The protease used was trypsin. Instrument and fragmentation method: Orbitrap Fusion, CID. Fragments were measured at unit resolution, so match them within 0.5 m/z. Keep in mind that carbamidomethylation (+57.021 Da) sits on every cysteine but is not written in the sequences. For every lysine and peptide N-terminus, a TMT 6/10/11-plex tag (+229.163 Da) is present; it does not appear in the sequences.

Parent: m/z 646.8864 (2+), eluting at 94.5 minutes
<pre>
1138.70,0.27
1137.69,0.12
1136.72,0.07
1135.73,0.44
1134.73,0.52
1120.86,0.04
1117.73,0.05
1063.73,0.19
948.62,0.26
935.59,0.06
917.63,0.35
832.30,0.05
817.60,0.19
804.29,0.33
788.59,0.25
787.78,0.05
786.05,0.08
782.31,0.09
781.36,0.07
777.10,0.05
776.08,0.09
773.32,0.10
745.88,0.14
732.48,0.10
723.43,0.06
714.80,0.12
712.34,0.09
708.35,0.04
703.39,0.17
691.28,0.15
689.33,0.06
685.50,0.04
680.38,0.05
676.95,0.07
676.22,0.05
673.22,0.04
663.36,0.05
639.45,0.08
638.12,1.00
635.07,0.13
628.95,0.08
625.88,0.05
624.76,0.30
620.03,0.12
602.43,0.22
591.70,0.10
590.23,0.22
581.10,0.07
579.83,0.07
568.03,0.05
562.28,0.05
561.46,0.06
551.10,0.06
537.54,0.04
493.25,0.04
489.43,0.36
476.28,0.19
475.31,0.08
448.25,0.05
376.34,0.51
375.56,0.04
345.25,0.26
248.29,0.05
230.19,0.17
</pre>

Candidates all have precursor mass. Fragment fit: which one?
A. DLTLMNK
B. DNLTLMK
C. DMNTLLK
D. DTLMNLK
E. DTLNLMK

Best fit: C
Compare the matched b and y ions: 4 for A, 7 for B, 12 for C, 6 for D and 7 for E.

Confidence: 99%
Interpreted peaks: y1 at 376.34 | y2 at 489.43 | y3 at 602.43 | y4 at 703.39 | y5 at 817.60 | y6 at 948.62 | b1 at 345.25 | b2 at 476.28 | b3 at 590.23 | b4 at 691.28 | b6 at 917.63 | y4-H2O at 685.50 | a2 at 448.25 | a4 at 663.36 | parent-H2O^2 at 638.12